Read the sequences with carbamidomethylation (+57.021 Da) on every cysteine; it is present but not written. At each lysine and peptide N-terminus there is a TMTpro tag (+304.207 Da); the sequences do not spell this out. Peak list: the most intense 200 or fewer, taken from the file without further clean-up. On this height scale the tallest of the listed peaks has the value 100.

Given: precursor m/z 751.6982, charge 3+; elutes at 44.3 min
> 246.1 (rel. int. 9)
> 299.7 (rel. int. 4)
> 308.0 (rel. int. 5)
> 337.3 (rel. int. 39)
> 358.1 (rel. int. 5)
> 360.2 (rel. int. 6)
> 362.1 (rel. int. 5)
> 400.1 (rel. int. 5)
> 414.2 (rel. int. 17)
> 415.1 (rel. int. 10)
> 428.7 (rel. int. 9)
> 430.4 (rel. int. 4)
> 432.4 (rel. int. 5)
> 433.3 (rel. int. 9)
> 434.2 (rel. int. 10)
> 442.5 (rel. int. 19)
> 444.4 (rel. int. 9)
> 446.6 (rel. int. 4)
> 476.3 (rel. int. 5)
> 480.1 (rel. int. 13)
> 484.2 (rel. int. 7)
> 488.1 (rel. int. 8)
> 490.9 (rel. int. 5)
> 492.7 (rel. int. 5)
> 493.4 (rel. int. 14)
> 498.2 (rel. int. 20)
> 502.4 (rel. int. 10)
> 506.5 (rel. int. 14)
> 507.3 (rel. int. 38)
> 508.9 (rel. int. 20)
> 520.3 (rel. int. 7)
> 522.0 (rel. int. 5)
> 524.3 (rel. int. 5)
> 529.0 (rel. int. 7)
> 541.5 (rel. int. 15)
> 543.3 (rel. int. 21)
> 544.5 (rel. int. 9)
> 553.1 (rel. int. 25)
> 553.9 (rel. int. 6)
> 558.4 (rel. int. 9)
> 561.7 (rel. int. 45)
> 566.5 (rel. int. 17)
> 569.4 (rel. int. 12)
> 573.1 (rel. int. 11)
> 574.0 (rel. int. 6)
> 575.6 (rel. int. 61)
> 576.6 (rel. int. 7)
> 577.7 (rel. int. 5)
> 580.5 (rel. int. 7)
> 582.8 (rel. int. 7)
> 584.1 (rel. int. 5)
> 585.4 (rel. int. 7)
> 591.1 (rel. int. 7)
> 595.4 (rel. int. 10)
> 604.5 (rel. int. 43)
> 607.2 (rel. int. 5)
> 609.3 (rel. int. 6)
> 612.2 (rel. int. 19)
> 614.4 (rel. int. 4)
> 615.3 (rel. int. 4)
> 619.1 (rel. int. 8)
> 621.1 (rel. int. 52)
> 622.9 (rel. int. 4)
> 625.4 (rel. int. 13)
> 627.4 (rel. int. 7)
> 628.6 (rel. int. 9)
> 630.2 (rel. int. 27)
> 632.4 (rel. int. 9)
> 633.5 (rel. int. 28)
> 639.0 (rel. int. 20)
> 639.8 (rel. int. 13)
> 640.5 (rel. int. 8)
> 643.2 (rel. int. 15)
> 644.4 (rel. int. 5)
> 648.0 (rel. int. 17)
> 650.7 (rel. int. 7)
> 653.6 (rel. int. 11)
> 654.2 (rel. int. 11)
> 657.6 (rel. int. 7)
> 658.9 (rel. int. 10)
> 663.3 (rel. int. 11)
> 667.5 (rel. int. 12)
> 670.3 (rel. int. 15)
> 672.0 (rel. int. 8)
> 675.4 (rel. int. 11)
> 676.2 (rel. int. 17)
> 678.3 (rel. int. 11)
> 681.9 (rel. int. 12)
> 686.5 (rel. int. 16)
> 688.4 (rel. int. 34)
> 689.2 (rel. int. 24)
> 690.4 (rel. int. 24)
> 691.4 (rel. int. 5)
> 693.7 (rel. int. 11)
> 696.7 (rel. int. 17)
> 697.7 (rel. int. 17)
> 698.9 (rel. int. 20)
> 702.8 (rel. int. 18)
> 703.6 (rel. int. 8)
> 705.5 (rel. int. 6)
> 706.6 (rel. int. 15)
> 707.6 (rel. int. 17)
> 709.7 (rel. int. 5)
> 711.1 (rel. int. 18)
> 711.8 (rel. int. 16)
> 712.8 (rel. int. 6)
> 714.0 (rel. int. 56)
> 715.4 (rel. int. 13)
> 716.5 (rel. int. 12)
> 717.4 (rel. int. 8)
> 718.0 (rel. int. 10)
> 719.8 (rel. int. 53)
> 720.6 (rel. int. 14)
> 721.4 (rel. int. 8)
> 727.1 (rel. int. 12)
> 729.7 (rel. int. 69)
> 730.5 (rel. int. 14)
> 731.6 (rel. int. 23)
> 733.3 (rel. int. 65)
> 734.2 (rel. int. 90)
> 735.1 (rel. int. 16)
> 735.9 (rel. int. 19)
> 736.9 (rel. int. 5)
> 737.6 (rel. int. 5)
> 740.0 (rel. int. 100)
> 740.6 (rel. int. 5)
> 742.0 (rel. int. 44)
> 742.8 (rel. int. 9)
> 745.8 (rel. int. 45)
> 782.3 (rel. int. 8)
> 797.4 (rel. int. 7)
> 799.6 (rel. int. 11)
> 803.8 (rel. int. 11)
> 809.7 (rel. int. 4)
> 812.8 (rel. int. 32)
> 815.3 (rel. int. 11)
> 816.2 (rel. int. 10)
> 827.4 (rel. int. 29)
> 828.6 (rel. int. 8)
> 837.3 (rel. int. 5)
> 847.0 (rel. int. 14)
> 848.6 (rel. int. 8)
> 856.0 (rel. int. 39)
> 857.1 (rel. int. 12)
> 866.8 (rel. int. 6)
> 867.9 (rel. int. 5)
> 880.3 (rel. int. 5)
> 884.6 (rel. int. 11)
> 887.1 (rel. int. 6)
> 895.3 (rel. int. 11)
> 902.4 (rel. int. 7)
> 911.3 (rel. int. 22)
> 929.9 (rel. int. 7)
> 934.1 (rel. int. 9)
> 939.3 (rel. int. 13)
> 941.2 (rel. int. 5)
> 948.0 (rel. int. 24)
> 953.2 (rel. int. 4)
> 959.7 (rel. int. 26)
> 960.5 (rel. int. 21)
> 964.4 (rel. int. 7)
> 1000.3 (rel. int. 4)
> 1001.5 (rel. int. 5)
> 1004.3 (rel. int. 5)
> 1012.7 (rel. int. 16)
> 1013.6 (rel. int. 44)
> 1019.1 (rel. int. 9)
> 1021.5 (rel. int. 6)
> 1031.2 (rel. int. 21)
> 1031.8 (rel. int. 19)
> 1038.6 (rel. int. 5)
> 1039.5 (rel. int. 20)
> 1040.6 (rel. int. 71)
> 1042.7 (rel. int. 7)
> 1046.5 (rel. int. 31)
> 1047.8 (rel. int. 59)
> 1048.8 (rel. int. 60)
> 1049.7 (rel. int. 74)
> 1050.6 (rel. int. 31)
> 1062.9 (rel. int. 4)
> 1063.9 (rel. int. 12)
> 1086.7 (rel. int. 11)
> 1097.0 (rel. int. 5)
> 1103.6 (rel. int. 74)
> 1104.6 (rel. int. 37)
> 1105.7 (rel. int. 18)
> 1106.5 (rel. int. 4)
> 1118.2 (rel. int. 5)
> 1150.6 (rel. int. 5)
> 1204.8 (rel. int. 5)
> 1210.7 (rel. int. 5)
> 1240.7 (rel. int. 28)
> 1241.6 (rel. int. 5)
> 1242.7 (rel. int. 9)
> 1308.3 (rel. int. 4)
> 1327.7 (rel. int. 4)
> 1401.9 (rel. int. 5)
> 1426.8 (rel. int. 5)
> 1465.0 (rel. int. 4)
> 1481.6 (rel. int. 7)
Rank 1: QSLGHGQ(+0.98)HGSGSGQSPSPSR, 0.98
PTMs: deamidation on Q7; Chemical formula: C85[13C]7H146N30[15N]2O34; Monoisotopic mass: 2252.0855 Da; Precursor mass error: -5.6 ppm; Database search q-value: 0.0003; Organism: Homo sapiens
Fragment assignments: 433.3 b_1, 502.4 b_2-H2O, 507.3 b_7++, 520.3 b_2, 543.3 y_5, 544.5 y_5 M+1, 604.5 b_9++, 621.1 y_13++, 633.5 b_3, 648.0 b_10++, 714.0 y_15++, 719.8 b_12++, 745.8 p-H2O+++, 812.8 b_14++, 815.3 y_8, 827.4 b_5, 828.6 b_5 M+1, 856.0 b_15++, 884.6 b_6, 911.3 y_19++, 948.0 b_17++, 959.7 y_10, 1013.6 b_7, 1046.5 y_11, 1103.6 y_12, 1104.6 y_12 M+1, 1150.6 b_8, 1240.7 y_13, 1241.6 y_13 M+1, 1426.8 y_15

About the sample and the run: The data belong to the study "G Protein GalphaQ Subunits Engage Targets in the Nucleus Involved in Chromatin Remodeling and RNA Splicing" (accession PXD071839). Biological source: Homo sapiens. Sample details: strain: HEK293A; material: cells; extract: streptavidin pulldown of biotinylated proteins; multiplexed conditions: Galphaq(Q209L)-TurboID, Galphaq(wild type)-TurboID, TurboID-CaaX control. The peptides come from proteins digested with trypsin. Note that the data were acquired on Orbitrap Fusion with CID fragmentation. Fragment tolerance: 0.5 m/z.